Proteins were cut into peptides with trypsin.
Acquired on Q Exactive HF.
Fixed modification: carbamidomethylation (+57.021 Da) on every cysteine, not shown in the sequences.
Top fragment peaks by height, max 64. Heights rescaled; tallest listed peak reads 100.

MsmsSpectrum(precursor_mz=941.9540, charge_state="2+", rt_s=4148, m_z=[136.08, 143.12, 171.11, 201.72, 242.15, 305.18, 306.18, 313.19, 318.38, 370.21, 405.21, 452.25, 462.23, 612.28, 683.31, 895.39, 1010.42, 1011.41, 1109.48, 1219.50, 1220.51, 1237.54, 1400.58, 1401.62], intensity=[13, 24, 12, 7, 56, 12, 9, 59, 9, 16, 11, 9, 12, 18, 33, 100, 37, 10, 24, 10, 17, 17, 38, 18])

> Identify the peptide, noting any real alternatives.
GIAAK[+42.0106]YQVDPDACFSAK (98%)

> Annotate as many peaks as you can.
136.08: imm(Y); 143.12: a2; 171.11: b2; 242.15: b3; 305.18: y3; 313.19: b4; 405.21: int AK[+42.0106]Y; 452.25: y4; 462.23: int K[+42.0106]YQ; 612.28: y5; 683.31: y6; 895.39: y8; 1010.42: y9; 1109.48: y10; 1220.51: y11-NH3; 1237.54: y11

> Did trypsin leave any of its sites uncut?
None.

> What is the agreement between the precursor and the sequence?
Error in ppm: +0.2 (calculated m/z 941.9538).